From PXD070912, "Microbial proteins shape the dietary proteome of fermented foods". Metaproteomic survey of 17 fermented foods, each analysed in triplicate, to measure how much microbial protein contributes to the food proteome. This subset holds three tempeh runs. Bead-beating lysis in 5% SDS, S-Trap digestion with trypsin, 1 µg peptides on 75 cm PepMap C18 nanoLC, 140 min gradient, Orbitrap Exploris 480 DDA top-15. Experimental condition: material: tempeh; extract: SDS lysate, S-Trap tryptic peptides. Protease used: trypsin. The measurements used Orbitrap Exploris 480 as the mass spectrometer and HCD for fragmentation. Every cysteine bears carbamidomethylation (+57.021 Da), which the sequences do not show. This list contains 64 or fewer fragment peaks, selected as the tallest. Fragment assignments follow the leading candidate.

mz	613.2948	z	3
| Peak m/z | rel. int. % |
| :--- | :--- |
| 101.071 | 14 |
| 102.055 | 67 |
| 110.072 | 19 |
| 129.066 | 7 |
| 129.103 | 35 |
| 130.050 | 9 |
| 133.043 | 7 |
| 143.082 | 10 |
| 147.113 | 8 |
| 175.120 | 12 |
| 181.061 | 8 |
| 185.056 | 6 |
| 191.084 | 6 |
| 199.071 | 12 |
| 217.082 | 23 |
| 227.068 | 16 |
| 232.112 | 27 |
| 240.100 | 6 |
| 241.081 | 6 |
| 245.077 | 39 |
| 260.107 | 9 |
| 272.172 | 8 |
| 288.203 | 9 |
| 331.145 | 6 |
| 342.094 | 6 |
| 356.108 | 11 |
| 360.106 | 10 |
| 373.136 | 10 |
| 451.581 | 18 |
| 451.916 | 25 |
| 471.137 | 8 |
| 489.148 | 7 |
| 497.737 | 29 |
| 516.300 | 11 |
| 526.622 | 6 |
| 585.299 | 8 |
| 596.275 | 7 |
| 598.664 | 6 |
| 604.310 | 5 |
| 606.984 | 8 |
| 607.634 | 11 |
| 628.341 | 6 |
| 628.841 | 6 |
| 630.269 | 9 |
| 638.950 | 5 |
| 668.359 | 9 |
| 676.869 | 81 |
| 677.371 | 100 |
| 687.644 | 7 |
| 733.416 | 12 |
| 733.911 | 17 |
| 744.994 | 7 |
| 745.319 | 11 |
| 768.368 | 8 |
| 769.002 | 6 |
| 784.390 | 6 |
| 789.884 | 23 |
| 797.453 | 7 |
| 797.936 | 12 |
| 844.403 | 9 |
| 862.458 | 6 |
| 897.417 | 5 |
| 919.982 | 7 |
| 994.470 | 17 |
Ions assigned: y1 = 147.113; y6 = 768.368; y7 = 897.417; y8 = 994.470; y8^2+ = 497.737; y15^2+ = 789.884; b2 = 260.107; b3 = 331.145; b9 = 844.403; y1-H2O = 129.103; a1 = 133.043; a2 = 232.112; immonium E = 102.055
Proposed peptide: CVAAKGEGAPECDKFAK
Confidence: good
Close rivals: none
Chemical formula: C77H124N22O26S2
Calculated monoisotopic mass: 1836.8499 Da
Cleavages seen: 6 of 16